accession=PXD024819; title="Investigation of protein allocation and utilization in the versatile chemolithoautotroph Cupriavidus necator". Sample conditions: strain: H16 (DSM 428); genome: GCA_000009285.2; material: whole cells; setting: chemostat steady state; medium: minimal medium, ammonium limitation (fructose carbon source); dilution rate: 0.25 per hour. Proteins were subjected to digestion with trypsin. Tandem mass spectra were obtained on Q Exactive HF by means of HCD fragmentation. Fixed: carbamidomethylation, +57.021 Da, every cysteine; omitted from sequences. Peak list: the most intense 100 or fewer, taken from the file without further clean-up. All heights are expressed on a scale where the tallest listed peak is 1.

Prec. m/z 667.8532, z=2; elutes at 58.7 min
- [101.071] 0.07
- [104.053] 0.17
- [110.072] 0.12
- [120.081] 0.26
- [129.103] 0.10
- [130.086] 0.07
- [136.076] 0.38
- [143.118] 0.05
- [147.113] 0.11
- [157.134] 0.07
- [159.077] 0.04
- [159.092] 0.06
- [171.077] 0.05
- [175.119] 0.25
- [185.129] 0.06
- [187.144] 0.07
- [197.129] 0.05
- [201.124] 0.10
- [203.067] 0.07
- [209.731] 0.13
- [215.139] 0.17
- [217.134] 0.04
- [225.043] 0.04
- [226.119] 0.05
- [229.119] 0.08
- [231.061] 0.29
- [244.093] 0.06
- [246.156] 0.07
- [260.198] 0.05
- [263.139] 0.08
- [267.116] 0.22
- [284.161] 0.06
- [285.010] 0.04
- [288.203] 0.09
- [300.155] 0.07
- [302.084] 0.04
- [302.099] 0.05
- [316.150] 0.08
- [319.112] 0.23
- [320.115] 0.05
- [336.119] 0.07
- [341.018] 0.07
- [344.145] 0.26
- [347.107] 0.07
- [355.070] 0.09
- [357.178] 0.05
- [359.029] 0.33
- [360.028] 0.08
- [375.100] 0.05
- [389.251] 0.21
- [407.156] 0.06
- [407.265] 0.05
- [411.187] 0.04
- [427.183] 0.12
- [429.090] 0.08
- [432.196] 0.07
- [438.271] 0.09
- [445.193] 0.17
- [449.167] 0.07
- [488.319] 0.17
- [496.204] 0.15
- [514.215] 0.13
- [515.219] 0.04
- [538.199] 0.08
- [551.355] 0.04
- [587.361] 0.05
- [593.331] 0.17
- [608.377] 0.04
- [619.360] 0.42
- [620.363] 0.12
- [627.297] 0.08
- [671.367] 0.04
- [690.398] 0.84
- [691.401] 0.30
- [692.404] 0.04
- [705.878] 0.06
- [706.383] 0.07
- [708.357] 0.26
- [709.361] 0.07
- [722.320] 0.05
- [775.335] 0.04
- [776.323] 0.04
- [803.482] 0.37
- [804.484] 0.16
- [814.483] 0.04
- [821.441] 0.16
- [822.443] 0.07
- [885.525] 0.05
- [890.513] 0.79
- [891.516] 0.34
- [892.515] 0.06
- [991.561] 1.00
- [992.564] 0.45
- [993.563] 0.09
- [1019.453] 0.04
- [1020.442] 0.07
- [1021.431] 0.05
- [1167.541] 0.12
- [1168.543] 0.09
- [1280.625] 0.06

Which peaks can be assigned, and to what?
{"175.12": "y1 +R", "288.20": "y2 +L", "389.25": "y3 +T", "488.32": "y4 +V", "619.36": "y5 +M", "690.40": "y6 +A", "803.48": "y7 +L", "890.51": "y8 +S", "991.56": "y9 +T", "231.06": "b2 +DD", "344.15": "b3 +I", "445.19": "b4 +T", "427.18": "b4-H2O", "514.22": "b5-H2O", "627.30": "b6-H2O", "203.07": "a2", "316.15": "a3", "157.13": "int LA-CO", "185.13": "int LA", "187.14": "int IT-CO", "197.13": "int IT-H2O", "201.12": "int SL", "215.14": "int IT", "229.12": "int DI", "104.05": "immonium M", "515.22": "b5-H2O+i", "620.36": "y5+i", "691.40": "y6+i", "692.40": "y6+2i", "804.48": "y7+i", "891.52": "y8+i", "892.52": "y8+2i", "992.56": "y9+i", "993.56": "y9+2i"}

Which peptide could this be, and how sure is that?
DDITSLAMVTLR
ID confidence: almost certain, 99%

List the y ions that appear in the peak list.
y1, y2, y3, y4, y5, y6, y7, y8 and y9.

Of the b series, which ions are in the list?
b2, b3 and b4.

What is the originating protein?
DUF484 family protein (H16_A0118, Q0KFF1), residues 160 to 171.